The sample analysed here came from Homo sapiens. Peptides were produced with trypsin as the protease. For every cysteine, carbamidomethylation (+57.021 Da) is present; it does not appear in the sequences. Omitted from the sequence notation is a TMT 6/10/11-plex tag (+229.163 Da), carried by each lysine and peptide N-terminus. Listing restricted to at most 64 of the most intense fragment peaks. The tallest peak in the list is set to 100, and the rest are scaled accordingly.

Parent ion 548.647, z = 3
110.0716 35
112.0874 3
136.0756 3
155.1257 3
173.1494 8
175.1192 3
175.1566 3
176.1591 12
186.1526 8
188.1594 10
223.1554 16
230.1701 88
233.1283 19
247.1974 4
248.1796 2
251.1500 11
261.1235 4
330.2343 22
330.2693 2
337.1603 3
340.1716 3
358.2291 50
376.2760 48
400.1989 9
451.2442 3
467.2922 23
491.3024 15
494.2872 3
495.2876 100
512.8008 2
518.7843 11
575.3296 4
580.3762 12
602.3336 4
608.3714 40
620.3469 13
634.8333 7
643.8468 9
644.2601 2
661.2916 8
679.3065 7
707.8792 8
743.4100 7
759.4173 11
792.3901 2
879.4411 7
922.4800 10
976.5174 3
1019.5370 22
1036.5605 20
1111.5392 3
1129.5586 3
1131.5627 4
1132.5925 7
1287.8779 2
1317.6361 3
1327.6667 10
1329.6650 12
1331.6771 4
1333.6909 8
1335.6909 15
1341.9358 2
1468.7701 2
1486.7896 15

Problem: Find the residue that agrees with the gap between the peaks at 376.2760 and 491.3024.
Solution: That is a gap of 115.0264, so it matches aspartate (D) (residue mass 115.0269).

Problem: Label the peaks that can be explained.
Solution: 495.2876 b2 | 230.1701 cleaved tag | 358.2291 b1 | 376.2760 y1 | 608.3714 b3 | 110.0716 H immonium | 467.2922 a2 | 1019.5370 y6-NH3 | 330.2343 a1 | 1036.5605 y6 | 233.1283 int PY-CO | 223.1554 int HI-CO | 491.3024 y2 | 620.3469 y3 | 580.3762 a3 | 251.1500 int HI | 518.7843 y6++ | 759.4173 y4-NH3 | 922.4800 y5-NH3 | 661.2916 int PYRED | 634.8333 b8++ | 602.3336 y3-H2O | 261.1235 int PY | 575.3296 y7++ | 136.0756 Y immonium | 112.0874 R-NH3 immonium | 512.8008 b6++

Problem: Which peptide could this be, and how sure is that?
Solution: {"QHIPYREDK": 0.99}

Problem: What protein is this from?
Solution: Casein kinase I isoform alpha-like (CSNK1A1L, Q8N752), residues 171 to 179 (not unique: other genes encoding it, 1).

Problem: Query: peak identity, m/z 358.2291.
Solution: m/z 358.2291 corresponds to b1, i.e. the first residue (Q), charge 1+.